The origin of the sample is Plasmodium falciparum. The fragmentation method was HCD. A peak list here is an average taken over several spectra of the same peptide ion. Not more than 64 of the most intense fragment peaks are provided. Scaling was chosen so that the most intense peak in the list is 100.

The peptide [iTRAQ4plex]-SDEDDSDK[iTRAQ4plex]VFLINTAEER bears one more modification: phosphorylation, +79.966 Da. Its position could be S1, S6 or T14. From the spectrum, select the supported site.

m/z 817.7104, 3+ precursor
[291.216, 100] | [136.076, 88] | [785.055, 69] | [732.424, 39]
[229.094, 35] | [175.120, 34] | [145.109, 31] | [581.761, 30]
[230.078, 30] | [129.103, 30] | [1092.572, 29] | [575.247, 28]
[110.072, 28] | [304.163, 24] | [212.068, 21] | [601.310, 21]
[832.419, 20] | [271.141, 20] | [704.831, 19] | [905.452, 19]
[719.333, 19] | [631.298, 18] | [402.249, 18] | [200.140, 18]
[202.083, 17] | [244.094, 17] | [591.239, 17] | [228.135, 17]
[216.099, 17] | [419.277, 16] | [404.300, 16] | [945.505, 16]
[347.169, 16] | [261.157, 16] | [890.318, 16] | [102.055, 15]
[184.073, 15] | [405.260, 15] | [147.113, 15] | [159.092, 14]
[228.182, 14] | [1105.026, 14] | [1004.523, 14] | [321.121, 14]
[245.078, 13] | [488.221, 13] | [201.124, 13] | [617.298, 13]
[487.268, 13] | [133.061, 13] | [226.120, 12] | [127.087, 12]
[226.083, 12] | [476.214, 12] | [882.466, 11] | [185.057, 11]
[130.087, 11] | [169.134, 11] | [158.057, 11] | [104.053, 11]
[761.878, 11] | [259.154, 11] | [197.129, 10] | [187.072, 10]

Evidence: b_2 at 347.169, b_3 at 476.214 and b_4 at 591.239. Fits S6. Does not fit S1. The observation of y_11(2+) at 732.424, y_7 at 832.419 and y_9 at 1092.572 is consistent with S6 and inconsistent with T14. S6 carries the modification: [iTRAQ4plex]-SDEDDS[Phospho]DK[iTRAQ4plex]VFLINTAEER.

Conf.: 99%
Matched peaks: E immonium at 102.055 | tag ion at 145.109 | y_1 at 175.120 | y_2 at 304.163 | b_2 at 347.169 | b_3 at 476.214 | b_8-H3PO4(2+) at 581.761 | b_4 at 591.239 | b_9-H3PO4(2+) at 631.298 | b_10-H3PO4(2+) at 704.831 | y_6 at 719.333 | y_11(2+) at 732.424 | precursor-H3PO4(3+) at 785.055 | y_7 at 832.419 | b_7-H3PO4 at 890.318 | y_8 at 945.505 | y_9 at 1092.572